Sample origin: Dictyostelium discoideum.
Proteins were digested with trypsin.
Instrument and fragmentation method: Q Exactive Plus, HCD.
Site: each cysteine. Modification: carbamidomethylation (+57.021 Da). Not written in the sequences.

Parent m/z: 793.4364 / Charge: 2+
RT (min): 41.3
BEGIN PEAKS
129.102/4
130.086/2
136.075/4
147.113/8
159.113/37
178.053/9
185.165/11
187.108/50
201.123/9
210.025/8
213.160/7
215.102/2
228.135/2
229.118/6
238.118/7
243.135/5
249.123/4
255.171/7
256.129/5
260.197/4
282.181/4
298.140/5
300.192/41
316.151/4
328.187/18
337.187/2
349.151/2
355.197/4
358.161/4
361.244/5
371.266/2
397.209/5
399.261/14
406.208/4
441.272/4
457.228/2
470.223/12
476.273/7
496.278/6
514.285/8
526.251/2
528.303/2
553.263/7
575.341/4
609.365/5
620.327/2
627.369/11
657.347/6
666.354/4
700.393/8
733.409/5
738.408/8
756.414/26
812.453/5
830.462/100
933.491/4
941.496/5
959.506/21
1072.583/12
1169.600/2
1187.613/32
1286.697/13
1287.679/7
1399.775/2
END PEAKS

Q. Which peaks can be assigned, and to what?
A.
mz,ion
147.113,y1 +K
260.197,y2 +I
361.244,y3 +T
476.273,y4 +D
575.341,y5 +V
733.409,y7 +GT
830.462,y8 +P
959.506,y9 +E
1072.583,y10 +L
1187.613,y11 +D
1286.697,y12 +V
1399.775,y13 +L
700.393,y13^2+
187.108,b2 +SV
300.192,b3 +L
399.261,b4 +V
514.285,b5 +D
627.369,b6 +L
756.414,b7 +E
129.102,y1-H2O
130.086,y1-NH3
812.453,y8-H2O
941.496,y9-H2O
1169.600,y11-H2O
282.181,b3-H2O
496.278,b5-H2O
609.365,b6-H2O
738.408,b7-H2O
159.113,a2
371.266,a4
185.165,internal VL-CO
201.123,internal TV
213.160,internal VL
215.102,internal VD
229.118,internal DL
238.118,internal PGT-H2O
243.135,internal LE
256.129,internal PGT
298.140,internal TVD-H2O
316.151,internal TVD
328.187,internal LVD
355.197,internal PGTV
358.161,internal DLE
397.209,internal LEPG
441.272,internal LVDL
457.228,internal VDLE
470.223,internal PGTVD

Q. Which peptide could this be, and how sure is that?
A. SVLVDLEPGTVDTIK (almost certain)